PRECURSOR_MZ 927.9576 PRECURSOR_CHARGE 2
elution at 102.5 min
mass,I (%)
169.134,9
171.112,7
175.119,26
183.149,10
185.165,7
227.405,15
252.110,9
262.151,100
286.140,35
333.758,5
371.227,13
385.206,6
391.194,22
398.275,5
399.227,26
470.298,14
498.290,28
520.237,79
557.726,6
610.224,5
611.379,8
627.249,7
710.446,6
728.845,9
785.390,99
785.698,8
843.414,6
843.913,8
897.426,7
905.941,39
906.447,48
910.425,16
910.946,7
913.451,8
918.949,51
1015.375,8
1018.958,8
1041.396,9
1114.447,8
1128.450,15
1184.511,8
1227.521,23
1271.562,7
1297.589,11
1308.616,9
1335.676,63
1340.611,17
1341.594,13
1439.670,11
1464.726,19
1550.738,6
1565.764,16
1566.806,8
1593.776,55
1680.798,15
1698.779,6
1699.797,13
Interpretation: GLDIVIVTTANTDEESR plus a sodium ion in place of a proton (+21.982 Da), site not determined
Probability: 90%
Annotated peaks: 171.11 (b_2), 175.12 (y_1), 262.15 (y_2), 286.14 (b_3), 371.23 (a_4), 391.19 (y_3), 399.23 (b_4), 470.30 (a_5), 498.29 (b_5), 520.24 (y_4), 611.38 (b_6), 710.45 (b_7), 728.85 (y_13++), 785.39 (y_14++), 918.95 (p-H2O++), 1128.45 (y_10-NH3), 1227.52 (y_11-NH3), 1335.68 (b_13), 1340.61 (y_12-NH3), 1439.67 (y_13-NH3), 1464.73 (b_14), 1565.76 (a_15), 1593.78 (b_15), 1680.80 (b_16)

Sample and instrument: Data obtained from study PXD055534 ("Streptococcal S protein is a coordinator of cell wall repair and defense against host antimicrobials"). The specimen is from Streptococcus pneumoniae D39. Recorded for this sample: strain: D39; material: cell lysate; medium: C+Y medium; time: exponential phase (OD600 0.2); extract: GFP-Trap pull-down. Protease for the digest: trypsin. Tandem mass spectra were obtained on Orbitrap Exploris 480.